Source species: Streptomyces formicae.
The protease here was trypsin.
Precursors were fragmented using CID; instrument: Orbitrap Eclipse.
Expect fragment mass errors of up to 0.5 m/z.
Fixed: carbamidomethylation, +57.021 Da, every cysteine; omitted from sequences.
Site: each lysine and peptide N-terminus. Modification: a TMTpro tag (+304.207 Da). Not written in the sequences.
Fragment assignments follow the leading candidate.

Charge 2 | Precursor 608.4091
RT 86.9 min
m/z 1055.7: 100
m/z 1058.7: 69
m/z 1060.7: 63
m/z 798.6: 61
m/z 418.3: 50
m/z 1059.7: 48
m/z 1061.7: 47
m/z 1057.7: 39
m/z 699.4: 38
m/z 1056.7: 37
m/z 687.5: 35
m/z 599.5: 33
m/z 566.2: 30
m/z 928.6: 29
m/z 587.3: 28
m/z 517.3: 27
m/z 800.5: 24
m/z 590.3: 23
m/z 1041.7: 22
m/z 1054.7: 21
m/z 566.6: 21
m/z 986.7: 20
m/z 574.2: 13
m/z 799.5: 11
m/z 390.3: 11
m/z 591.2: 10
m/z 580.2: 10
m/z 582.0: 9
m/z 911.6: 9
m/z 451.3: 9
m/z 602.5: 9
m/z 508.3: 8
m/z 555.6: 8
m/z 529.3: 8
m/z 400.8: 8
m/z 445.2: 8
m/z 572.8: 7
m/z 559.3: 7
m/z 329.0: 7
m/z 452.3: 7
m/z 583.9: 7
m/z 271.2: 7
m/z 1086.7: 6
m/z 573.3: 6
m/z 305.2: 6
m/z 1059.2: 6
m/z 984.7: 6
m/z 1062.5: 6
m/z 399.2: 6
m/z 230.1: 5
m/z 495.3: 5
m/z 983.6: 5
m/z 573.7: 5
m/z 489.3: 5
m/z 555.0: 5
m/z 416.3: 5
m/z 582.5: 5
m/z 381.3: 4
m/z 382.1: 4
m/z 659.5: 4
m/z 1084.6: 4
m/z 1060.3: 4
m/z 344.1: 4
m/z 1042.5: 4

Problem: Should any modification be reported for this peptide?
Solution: No modification to report.

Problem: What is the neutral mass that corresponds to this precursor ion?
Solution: That works out to 1214.804 Da: (m/z − 1.00728) × 2.

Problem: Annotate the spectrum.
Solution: 416.3 is y3 +QLR | 529.3 is y4 +I | 699.4 is y6 +GI | 798.6 is y7 +V | 418.3 is b1 +L | 517.3 is b2 +V | 574.2 is b3 +G | 687.5 is b4 +I | 800.5 is b5 +I | 928.6 is b6 +Q | 1041.7 is b7 +L | 271.2 is y2-NH3 | 399.2 is y3-NH3 | 911.6 is b6-NH3 | 390.3 is a1 | 489.3 is a2 | 659.5 is a4 | 599.5 is prec-H2O 2+ | 799.5 is y7 isotope | 1042.5 is b7 isotope

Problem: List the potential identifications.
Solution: LVGIIQLR (prob. 0.99)

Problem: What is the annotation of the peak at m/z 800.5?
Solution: The annotation at m/z 800.5 is b5, which stands for the first 5 residues (LVGII), charge 1+.

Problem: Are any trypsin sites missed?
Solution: Zero.

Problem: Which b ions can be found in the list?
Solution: b1, b2, b3, b4, b5, b6 and b7.